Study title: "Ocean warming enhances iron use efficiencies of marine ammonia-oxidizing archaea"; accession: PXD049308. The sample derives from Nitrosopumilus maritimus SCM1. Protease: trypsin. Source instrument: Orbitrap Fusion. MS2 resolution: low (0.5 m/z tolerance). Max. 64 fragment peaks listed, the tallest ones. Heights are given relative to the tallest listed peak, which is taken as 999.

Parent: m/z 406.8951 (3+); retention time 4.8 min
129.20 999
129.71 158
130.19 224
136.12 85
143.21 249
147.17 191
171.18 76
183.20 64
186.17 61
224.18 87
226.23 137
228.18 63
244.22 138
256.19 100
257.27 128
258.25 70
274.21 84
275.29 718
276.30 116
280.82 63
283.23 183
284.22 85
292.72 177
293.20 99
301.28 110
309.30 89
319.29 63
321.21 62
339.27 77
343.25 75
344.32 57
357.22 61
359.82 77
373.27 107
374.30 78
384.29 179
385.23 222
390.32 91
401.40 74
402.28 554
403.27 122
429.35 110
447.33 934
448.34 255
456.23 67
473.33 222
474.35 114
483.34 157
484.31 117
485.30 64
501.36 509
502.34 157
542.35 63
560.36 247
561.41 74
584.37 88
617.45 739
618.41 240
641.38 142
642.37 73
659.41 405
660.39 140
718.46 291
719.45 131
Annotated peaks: 147.17: y1, 275.29: y2, 390.32: y3, 447.33: y4, 224.18: y4 2+, 560.36: y5, 280.82: y5 2+, 617.45: y6, 309.30: y6 2+, 718.46: y7, 359.82: y7 2+, 186.17: b2, 402.28: b4, 501.36: b5, 659.41: b7, 129.20: y1-H2O, 257.27: y2-H2O, 373.27: y3-NH3, 429.35: y4-H2O, 542.35: y5-H2O, 256.19: b3-NH3, 384.29: b4-H2O, 385.23: b4-NH3, 483.34: b5-H2O, 584.37: b6-H2O, 292.72: b6-H2O 2+, 641.38: b7-H2O, 321.21: b7-H2O 2+, 403.27: b4 isotope, 448.34: y4 isotope, 502.34: b5 isotope, 561.41: y5 isotope, 618.41: y6 isotope, 660.39: b7 isotope, 719.45: y7 isotope
Putative peptide: KGSEVTGIGDKK (99%)
Mods: none; Molecular formula: C51H91N15O19; Calculated mass: 1217.6616 Da; Error: +1.6 ppm; Backbone bonds with an ion: 9 of 11; From protein: Putative methylthioribose-1-phosphate isomerase (Nmar_0169, A9A1U4); Protein positions: 287-298; Neutral mass: 1217.663 Da